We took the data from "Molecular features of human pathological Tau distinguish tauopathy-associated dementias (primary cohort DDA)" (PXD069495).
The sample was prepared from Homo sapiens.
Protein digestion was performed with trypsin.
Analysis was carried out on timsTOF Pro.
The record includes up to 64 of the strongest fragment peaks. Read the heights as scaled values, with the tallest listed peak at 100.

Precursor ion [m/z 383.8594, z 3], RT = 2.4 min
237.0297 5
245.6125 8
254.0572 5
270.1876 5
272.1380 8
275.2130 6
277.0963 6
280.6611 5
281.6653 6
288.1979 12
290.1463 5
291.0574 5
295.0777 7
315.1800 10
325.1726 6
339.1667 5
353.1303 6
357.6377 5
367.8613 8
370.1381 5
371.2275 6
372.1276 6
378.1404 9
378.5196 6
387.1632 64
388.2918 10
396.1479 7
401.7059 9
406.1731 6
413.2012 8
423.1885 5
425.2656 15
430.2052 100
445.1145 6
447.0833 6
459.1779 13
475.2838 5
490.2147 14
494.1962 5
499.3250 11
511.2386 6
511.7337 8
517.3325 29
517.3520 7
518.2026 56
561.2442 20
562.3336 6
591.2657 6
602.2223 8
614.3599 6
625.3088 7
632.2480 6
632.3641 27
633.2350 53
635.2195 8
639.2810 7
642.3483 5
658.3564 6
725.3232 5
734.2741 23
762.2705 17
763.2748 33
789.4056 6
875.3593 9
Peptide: DRDMDELKK [high]
PTMs: none
Matched intensity: 41%
Backbone bonds with an ion: 6 of 8
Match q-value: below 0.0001
Source protein: Sodium/potassium-transporting ATPase subunit alpha-1 (ATP1A1, P05023)
Location: 29-37
Order taken from the database: D1-R2
Identified fragments:
237.0297 5 none
245.6125 8 none
254.0572 5 none
270.1876 5 none
272.1380 8 b2
275.2130 6 y2
277.0963 6 none
280.6611 5 none
281.6653 6 none
288.1979 12 none
290.1463 5 none
291.0574 5 none
295.0777 7 none
315.1800 10 none
325.1726 6 none
339.1667 5 none
353.1303 6 none
357.6377 5 none
367.8613 8 none
370.1381 5 b3-NH3
371.2275 6 internal ELK
372.1276 6 none
378.1404 9 none
378.5196 6 none
387.1632 64 b3
388.2918 10 y3
396.1479 7 none
401.7059 9 none
406.1731 6 none
413.2012 8 none
423.1885 5 none
425.2656 15 none
430.2052 100 none
445.1145 6 none
447.0833 6 none
459.1779 13 none
475.2838 5 none
490.2147 14 none
494.1962 5 none
499.3250 11 y4-H2O
511.2386 6 none
511.7337 8 none
517.3325 29 y4
517.3520 7 none
518.2026 56 b4
561.2442 20 none
562.3336 6 none
591.2657 6 none
602.2223 8 none
614.3599 6 y5-H2O
625.3088 7 none
632.2480 6 none
632.3641 27 y5
633.2350 53 b5
635.2195 8 none
639.2810 7 none
642.3483 5 none
658.3564 6 none
725.3232 5 none
734.2741 23 a6
762.2705 17 b6
763.2748 33 none
789.4056 6 none
875.3593 9 b7